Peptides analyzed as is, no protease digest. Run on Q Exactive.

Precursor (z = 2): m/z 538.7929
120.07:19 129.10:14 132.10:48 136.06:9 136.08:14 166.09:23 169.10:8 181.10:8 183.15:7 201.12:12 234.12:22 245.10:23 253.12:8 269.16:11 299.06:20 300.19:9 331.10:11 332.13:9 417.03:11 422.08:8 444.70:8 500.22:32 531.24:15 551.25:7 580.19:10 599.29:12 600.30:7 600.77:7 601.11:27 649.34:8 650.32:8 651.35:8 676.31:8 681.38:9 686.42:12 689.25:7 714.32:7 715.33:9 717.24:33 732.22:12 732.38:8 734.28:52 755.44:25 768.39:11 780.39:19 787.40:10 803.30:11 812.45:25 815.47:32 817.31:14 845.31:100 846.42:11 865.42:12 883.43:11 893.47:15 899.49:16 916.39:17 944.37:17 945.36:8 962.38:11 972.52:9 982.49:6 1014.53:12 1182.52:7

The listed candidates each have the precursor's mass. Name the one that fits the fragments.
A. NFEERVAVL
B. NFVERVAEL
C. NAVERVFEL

Answer: A

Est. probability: 0.99
Peak identities: {"y1": 132.10, "a2": 234.12, "b2-NH3": 245.10, "b5": 676.31, "y6": 686.42, "y7": 815.47, "b7": 846.42}